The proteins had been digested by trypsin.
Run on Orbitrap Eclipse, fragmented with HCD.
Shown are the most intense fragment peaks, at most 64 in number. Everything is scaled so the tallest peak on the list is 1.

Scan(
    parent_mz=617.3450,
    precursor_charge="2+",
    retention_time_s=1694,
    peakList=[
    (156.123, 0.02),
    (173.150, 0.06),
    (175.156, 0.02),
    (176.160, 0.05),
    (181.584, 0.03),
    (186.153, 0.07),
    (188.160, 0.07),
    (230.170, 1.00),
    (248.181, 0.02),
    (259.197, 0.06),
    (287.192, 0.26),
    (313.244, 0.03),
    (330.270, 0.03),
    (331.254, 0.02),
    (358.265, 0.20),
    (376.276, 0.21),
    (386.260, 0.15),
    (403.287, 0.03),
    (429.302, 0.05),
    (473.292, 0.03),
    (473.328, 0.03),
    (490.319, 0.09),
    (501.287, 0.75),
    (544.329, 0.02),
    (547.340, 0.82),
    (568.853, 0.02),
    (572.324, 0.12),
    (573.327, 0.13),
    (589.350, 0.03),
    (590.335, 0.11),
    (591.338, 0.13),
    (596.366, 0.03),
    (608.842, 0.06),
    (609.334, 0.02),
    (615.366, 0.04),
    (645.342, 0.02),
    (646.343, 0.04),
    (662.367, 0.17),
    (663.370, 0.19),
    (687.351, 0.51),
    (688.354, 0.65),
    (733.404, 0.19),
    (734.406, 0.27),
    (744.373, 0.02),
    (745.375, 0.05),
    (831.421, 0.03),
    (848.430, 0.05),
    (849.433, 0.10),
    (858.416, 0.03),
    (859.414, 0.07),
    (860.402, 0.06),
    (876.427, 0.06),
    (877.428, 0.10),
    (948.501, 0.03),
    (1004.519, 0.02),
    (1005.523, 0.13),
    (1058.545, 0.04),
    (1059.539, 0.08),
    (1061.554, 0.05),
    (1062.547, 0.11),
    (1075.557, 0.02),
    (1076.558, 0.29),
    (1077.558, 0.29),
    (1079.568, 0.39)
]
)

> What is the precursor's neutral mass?
1232.675 Da, from (m/z − 1.00728) × 2.

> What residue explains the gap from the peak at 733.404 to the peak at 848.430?
The spacing of 115.026 matches aspartate (D), whose residue mass is 115.027.

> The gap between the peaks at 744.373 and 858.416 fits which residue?
The difference is 114.043, which corresponds to asparagine (N), residue mass 114.043.

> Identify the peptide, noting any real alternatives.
{"[+229.1629]-GVDAN[+0.9840]GNK[+229.1629]": "99%"}

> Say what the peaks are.
y1 at 376.276 | y2 at 490.319 | y3 at 547.340 | y4 at 662.367 | y5 at 733.404 | y6 at 848.430 | b1 at 287.192 | b2 at 386.260 | b3 at 501.287 | b4 at 572.324 | b5 at 687.351 | b6 at 744.373 | b7 at 858.416 | y4-NH3 at 645.342 | a1 at 259.197 | a2 at 358.265 | a3 at 473.292 | a4 at 544.329 | tag ion at 230.170

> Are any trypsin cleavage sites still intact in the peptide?
No.

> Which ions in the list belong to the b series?
b1, b2, b3, b4, b5, b6 and b7.

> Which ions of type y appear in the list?
y1, y2, y3, y4, y5 and y6.

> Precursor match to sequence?
We calculate m/z 617.3456, so the error is -1.0 ppm.